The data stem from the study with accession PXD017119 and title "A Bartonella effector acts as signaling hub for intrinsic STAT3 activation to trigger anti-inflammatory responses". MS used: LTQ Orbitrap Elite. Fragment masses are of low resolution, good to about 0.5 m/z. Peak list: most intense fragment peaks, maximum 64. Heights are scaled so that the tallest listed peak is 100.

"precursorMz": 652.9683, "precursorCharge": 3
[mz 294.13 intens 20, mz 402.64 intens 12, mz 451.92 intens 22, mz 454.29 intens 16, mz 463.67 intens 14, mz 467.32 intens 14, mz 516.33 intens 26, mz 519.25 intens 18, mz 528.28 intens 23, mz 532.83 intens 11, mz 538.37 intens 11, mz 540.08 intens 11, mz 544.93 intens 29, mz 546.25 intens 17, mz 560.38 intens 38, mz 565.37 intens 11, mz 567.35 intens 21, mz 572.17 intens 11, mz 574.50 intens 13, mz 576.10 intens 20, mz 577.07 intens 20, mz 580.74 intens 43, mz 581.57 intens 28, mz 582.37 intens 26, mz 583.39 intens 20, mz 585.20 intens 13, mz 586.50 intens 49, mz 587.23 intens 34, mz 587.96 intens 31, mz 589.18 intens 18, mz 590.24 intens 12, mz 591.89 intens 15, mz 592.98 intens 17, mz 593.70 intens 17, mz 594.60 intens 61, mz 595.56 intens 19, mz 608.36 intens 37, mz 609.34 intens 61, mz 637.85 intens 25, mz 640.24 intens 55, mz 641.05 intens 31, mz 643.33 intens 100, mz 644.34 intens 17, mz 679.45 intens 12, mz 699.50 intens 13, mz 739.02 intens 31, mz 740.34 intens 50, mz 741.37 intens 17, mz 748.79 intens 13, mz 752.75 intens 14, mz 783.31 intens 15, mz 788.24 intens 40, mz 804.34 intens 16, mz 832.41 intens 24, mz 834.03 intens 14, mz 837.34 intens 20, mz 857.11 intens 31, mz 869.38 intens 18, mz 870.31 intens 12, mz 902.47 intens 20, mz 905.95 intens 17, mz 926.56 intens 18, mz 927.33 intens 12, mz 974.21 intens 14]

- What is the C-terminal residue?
  That is lysine (K).

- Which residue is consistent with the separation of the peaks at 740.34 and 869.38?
  The step is 129.04; glutamate (E) has residue mass 129.04 and matches it.

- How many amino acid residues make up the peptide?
  17 residues in total.

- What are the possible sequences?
  RHS(ph)VNLDEGESAQAVHK
ID confidence: 99%

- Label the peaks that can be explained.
  294.13 b2
451.92 b7^2
454.29 y4
463.67 y9^2
467.32 b8-H3PO4^2
516.33 b8^2
528.28 y10^2
544.93 b9^2
560.38 b4 or b10-H3PO4^2
565.37 y5-NH3
609.34 b10^2
699.50 y13^2
739.02 b14-H3PO4^2
740.34 y7
741.37 y7 iso1
788.24 b14^2 or b15-H3PO4^2
832.41 y15^2
837.34 b15^2
857.11 b16-H3PO4^2
869.38 y8
870.31 y8 iso1
902.47 b7
905.95 b16^2
926.56 y9

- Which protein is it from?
  Proliferation marker protein Ki-67 (Mki67, E9PVX6), residues 335 to 351.

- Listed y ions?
  y4, y7, y8, y9, y10, y13 and y15.